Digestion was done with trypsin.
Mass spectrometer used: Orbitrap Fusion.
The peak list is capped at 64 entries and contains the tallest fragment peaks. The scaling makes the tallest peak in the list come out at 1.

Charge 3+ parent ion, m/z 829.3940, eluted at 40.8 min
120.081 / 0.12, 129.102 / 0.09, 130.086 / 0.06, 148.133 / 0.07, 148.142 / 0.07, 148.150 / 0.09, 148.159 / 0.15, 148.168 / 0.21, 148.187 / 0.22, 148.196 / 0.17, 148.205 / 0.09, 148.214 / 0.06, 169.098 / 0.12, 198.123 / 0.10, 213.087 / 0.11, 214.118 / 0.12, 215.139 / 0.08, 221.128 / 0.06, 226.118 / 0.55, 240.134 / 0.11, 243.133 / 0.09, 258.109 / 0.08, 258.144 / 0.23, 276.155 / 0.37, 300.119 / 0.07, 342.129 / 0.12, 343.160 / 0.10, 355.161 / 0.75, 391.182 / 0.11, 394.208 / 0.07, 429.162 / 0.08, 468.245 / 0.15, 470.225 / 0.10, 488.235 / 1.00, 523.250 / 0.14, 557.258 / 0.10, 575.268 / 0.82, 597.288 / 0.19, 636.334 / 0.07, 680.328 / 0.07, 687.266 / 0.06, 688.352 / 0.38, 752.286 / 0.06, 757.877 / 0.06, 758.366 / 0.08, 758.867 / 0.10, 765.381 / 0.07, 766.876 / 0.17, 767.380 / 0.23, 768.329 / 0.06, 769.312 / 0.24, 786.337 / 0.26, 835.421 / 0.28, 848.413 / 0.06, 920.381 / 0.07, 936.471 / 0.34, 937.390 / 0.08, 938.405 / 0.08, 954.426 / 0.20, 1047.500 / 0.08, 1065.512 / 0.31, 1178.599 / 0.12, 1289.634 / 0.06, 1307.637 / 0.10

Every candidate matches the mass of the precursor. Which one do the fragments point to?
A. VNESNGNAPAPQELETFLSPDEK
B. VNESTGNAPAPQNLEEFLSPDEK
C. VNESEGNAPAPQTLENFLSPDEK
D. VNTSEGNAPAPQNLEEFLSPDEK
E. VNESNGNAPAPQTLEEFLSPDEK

(A)
The matched b and y ions number 15 for A, 8 for B, 8 for C, 7 for D and 12 for E.

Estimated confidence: 0.99
Annotated peaks: 488.235: y4, 575.268: y5, 355.161: internal PQE, 226.118: internal PQ, 688.352: y6, 276.155: y2, 936.471: y8, 1065.512: y9, 835.421: y7, 786.337: b8, 769.312: b8-NH3, 767.380: y13++ M+1, 258.144: y2-H2O, 954.426: b10, 597.288: internal PQELE, 766.876: y13++, 468.245: internal PQEL, 523.250: internal PAPQE, 120.081: immonium F, 1178.599: y10, 169.098: internal AP, 214.118: b2, 342.129: internal PDE, 213.087: internal PD, 240.134: internal APA, 391.182: y3, 198.123: internal PQ-CO, 470.225: y4-H2O, 557.258: y5-H2O, 343.160: b3, 758.867: y13-NH3++ M+1, 1307.637: y11, 243.133: internal EL, 129.102: y1-H2O, 215.139: internal EL-CO, 258.109: internal QE, 1047.500: y9-H2O, 758.366: y13-NH3++, 429.162: internal SPDE, 394.208: internal PAPQ, 636.334: internal PAPQEL, 300.119: internal SPD, 757.877: y13-H2O++, 130.086: y1-NH3, 768.329: b8-H2O, 1289.634: y11-H2O